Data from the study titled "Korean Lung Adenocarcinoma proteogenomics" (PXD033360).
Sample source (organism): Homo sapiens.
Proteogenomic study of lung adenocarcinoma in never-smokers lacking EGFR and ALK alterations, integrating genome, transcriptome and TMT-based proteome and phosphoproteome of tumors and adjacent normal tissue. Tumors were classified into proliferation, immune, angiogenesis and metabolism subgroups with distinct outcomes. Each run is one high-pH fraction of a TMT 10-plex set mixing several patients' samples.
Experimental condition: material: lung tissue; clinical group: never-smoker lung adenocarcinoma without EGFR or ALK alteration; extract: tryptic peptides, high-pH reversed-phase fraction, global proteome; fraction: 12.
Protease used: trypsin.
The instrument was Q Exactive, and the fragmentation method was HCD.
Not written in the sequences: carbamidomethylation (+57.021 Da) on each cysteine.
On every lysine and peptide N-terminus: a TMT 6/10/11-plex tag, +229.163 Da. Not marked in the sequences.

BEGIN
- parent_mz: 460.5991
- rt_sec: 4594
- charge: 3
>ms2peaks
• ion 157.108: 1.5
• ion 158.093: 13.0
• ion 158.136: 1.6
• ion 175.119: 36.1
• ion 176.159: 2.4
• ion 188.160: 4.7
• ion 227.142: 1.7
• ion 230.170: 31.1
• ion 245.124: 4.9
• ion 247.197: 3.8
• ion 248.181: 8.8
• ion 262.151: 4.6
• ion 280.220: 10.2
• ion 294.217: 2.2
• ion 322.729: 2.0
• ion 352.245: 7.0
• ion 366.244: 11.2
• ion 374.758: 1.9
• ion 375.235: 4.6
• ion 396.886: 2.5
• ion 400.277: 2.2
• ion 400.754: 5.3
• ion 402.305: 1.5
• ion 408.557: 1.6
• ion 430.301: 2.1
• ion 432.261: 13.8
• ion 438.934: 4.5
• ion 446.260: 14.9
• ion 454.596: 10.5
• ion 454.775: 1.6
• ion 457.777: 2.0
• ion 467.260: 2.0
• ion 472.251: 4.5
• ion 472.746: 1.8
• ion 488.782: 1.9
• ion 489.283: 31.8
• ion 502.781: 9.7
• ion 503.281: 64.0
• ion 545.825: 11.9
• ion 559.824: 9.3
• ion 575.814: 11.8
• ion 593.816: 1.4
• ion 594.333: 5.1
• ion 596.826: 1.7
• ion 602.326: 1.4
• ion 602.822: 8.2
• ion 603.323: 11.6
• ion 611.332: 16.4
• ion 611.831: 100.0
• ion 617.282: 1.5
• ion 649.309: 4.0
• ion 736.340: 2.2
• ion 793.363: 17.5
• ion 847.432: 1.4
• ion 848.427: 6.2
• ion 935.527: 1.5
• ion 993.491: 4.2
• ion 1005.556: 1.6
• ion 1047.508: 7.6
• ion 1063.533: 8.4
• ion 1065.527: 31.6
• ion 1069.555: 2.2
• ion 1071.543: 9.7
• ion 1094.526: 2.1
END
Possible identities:
* KGSCNLSR, 99%
Modifications: only the fixed ones
Molecular formula: C51[13C]8H104N16[15N]2O17S
Bond coverage: 7 of 7
Measured neutral mass: 1378.775 Da
Residues the ladder does not order: none
Assigned peaks:
m/z 157.108: y1-H2O+
m/z 158.093: y1-NH3+
m/z 175.119: y1+
m/z 230.170: intact tag
m/z 245.124: y2-NH3+
m/z 262.151: y2+
m/z 294.217: b1++
m/z 322.729: b2++
m/z 366.244: b3++
m/z 375.235: y3+
m/z 446.260: b4++
m/z 454.596: prec-H2O+++
m/z 472.251: y4-NH3+
m/z 489.283: y4+
m/z 503.281: b5++
m/z 559.824: b6++
m/z 594.333: b7-H2O++
m/z 649.309: y5+
m/z 736.340: y6+
m/z 793.363: y7+
m/z 1005.556: b5+